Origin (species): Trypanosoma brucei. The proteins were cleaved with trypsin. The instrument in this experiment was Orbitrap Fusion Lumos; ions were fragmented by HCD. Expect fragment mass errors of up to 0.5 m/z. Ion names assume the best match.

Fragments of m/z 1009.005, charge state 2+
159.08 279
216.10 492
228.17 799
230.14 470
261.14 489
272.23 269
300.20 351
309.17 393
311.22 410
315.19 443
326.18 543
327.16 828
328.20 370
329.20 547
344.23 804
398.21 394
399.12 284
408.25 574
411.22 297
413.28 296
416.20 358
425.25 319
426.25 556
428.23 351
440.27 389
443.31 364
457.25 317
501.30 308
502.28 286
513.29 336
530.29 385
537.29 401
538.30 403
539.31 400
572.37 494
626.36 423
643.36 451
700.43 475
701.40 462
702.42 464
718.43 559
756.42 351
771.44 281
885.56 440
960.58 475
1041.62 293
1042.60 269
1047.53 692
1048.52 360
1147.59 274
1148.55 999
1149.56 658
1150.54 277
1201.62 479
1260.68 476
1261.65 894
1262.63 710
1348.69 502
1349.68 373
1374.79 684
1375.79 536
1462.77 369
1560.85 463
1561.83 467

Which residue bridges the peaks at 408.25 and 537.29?
The residue mass of glutamate (E) is 129.04, which matches the gap of 129.04.

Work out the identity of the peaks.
{"261.14": "y3 +GGK", "408.25": "y4 +F", "537.29": "y5 +E", "700.43": "y6 +Y", "771.44": "y7 +A", "885.56": "y8 +N", "1041.62": "y10 +GV", "1201.62": "y11 +C(+57.02)", "1348.69": "y12 +F", "216.10": "b2 +QS", "344.23": "b3 +Q", "443.31": "b4 +V", "326.18": "b3-H2O", "327.16": "b3-NH3", "425.25": "b4-H2O", "426.25": "b4-NH3", "1462.77": "b13-H2O", "1349.68": "y12+i"}

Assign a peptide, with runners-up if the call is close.
QSQVLLFC(+57.02)GVNAYEFGGK
Confidence: near certain, 99%